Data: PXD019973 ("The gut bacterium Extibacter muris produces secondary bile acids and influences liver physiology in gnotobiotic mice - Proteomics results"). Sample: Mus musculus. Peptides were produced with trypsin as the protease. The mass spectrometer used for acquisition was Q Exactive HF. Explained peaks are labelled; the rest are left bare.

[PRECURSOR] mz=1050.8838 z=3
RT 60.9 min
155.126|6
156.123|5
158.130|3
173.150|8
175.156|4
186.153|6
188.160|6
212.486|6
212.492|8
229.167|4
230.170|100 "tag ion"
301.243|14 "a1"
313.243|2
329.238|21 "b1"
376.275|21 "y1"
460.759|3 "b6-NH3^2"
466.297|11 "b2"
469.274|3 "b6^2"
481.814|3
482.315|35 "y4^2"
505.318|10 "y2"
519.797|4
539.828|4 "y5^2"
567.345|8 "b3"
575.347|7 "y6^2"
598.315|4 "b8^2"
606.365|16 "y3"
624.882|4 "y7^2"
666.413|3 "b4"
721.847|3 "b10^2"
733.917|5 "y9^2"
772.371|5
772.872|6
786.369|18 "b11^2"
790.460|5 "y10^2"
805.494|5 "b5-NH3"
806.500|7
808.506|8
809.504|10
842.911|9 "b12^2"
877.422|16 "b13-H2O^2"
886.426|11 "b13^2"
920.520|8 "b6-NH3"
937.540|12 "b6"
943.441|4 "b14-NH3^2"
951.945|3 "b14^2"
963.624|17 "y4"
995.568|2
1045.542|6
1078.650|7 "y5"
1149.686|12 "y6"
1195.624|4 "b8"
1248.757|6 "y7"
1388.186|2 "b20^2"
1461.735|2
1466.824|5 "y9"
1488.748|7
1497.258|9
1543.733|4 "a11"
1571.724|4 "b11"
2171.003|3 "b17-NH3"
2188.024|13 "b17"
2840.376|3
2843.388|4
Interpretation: [TMT6plex]-VHTVRDEEC[Carbamidomethyl]SELSMVADK[TMT6plex]TEK[TMT6plex], confident
Calculated mass: 3149.6305 Da
Mass error: -0.3 ppm
Backbone bonds with an ion: 17 of 20